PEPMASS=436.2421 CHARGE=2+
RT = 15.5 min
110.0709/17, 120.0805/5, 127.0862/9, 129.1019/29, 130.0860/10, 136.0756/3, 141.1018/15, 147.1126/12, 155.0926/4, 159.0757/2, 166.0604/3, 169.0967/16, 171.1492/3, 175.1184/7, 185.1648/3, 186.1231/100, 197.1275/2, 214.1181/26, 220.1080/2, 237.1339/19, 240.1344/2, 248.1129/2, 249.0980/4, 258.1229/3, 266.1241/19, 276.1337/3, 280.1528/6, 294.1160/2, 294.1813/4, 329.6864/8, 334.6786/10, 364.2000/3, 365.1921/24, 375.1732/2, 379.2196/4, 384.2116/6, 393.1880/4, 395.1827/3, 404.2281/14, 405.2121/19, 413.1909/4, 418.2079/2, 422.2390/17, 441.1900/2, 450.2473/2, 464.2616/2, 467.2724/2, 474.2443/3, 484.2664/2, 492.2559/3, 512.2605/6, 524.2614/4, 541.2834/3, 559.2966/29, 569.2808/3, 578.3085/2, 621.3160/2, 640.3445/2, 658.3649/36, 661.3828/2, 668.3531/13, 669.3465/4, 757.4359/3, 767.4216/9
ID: NVVHQFK, confident, 99%
PTMs: none
Chemical formula: C40H62N12O10
Precursor mass error: -1.8 ppm
Matched intensity: 72%
Bond coverage: 6 of 6
Source protein: Lysine-specific demethylase RSBN1L (RSBN1L, Q6PCB5)
Protein's organism: Homo sapiens
Measured neutral mass: 870.470 Da
Residues whose order the peaks leave open: none
Peak labels: 110.0709 immonium H, 120.0805 immonium F, 129.1019 y1-H2O, 130.0860 y1-NH3, 147.1126 y1, 186.1231 a2, 214.1181 b2, 237.1339 VH internal, 266.1241 HQ internal, 276.1337 QF internal, 280.1528 y4++, 294.1813 y2, 329.6864 y5++, 365.1921 VHQ internal, 379.2196 y6++, 404.2281 y3-H2O, 405.2121 y3-NH3, 413.1909 HQF internal, 422.2390 y3, 450.2473 b4, 464.2616 VVHQ internal, 512.2605 VHQF internal, 541.2834 y4-H2O, 559.2966 y4, 578.3085 b5, 658.3649 y5, 757.4359 y6

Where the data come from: The sample under study is from Homo sapiens. Recorded for this sample: strain: A549; material: cell lysate immunoprecipitate; genotype: FGFR3 overexpression; extract: anti-FLAG immunoprecipitation. Proteins were digested with trypsin. Fragmentation was carried out by HCD, with Orbitrap Exploris 480 as the instrument.